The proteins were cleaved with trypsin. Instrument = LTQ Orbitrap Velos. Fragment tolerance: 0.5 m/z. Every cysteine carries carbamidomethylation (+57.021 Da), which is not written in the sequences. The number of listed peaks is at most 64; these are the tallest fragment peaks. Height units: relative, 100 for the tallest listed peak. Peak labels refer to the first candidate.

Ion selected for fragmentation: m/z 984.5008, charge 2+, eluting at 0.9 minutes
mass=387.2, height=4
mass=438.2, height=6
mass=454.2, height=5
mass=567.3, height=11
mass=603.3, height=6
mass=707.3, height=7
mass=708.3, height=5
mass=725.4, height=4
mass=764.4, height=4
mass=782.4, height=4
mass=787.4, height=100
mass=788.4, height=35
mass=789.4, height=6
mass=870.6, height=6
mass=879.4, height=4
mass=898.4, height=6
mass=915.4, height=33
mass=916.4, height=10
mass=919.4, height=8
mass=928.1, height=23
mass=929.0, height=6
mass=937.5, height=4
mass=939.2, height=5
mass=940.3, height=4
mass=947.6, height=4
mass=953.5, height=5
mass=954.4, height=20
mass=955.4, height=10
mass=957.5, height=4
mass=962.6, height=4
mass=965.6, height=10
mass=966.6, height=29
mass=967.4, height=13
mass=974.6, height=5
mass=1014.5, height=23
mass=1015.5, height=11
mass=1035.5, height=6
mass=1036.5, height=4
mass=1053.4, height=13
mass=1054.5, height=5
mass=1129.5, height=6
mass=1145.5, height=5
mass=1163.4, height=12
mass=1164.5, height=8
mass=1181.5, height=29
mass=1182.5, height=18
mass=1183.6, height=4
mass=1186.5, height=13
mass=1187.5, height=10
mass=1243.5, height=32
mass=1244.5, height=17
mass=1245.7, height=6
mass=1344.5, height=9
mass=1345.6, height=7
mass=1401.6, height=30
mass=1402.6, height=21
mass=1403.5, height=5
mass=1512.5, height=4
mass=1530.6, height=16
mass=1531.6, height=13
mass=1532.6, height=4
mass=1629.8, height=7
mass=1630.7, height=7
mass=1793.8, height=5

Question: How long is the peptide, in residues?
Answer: A total of 19 residues.

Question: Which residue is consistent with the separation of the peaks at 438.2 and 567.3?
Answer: Subtraction gives 129.1, which matches the residue mass of glutamate (E) (129.0).

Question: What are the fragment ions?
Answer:
387.2	y3 +LVR
603.3	y5 +SE
787.4	y7 +PS
915.4	y8 +Q
1014.5	y9 +V
1129.5	y10 +D
1186.5	y11 +G
1243.5	y12 +G
1344.5	y13 +T
1401.6	y14 +G
1530.6	y15 +E
1629.8	y16 +V
879.4	y17^2+ +Q
928.1	y18^2+ +P
438.2	b4
567.3	b5 +E
725.4	b7 +GT
782.4	b8 +G
954.4	b10 +GD
1053.4	b11 +V
1181.5	b12 +Q
1793.8	b18
898.4	y8-NH3
707.3	b7-H2O
764.4	b8-H2O
937.5	b10-NH3
1035.5	b11-H2O
1163.4	b12-H2O
788.4	y7 isotope
916.4	y8 isotope
955.4	b10 isotope
1015.5	y9 isotope
1054.5	b11 isotope
1182.5	b12 isotope
1187.5	y11 isotope
1244.5	y12 isotope
1345.6	y13 isotope
1402.6	y14 isotope
1531.6	y15 isotope
1630.7	y16 isotope

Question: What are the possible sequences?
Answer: LPQVEGTGGDVQPSSELVR [confident]

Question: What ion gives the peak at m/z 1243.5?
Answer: The peak at m/z 1243.5 is the ion y12, which here means the last 12 residues (GGDVQPSSELVR), charge 1+.

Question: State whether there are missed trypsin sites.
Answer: None were missed.

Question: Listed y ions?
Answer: y3, y5, y7, y8, y9, y10, y11, y12, y13, y14, y15, y16, y17 and y18.

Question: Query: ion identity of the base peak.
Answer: Assignment for m/z 787.4: y7, i.e. the last 7 residues (PSSELVR), charge 1+.